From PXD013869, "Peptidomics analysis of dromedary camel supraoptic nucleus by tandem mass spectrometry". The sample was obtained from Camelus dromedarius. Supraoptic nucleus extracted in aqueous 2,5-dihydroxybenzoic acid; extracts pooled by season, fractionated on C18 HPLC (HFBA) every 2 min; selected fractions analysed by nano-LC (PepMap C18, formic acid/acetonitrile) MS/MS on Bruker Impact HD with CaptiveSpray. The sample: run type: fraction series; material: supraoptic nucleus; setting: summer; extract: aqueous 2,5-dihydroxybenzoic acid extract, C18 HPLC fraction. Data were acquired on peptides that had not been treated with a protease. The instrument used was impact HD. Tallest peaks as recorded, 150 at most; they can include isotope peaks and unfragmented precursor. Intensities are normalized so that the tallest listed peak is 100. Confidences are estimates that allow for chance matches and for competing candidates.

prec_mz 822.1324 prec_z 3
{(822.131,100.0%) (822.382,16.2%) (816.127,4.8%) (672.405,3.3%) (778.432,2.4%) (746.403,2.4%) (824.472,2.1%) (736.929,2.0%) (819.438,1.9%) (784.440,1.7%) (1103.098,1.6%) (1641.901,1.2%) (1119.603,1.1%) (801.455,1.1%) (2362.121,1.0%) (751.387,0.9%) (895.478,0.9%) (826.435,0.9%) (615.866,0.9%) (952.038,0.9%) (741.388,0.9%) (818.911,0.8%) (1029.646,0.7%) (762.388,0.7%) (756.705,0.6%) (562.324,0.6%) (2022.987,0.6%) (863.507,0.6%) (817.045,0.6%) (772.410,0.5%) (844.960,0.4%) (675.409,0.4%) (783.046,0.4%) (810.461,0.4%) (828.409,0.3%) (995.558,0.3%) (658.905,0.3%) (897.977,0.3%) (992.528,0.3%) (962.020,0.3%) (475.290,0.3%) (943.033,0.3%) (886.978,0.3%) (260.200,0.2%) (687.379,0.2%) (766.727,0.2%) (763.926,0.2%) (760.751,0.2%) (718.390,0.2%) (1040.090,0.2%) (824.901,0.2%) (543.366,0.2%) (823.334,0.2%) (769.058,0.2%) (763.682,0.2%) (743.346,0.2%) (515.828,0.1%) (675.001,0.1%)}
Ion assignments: y2+ +KI = 260.200, y4+ +SQ = 475.290, y5+ +S = 562.324, y6+ +I = 675.409, y8+ +ST = 863.507, y9+ +E = 992.528, y13++ = 718.390, y20++ = 1119.603, y21+++ +I = 784.440, b5+ = 543.366, b9+ = 1029.646, b11++ +SN = 615.866, b12++ +I = 672.405, b13++ +E = 736.929, b14++ +E = 801.455, b15++ +S = 844.960, b16++ +T = 895.478, b17++ +I = 952.038, b18++ +S = 995.558, b20++ +SQ = 1103.098, b16-NH3++ = 886.978, b17-H2O++ = 943.033, parent-H2O+++ = 816.127, parent+++ = 822.131
Likeliest peptide: IISTKKTEKSNIEESTISSQKI
Confidence: 99%
Mods: none; Chemical formula: C105H186N28O39; Precursor error: +13.0 ppm; Bonds covered: 13 of 21; Protein's organism: Camelus dromedarius; Precursor neutral mass: 2463.375 Da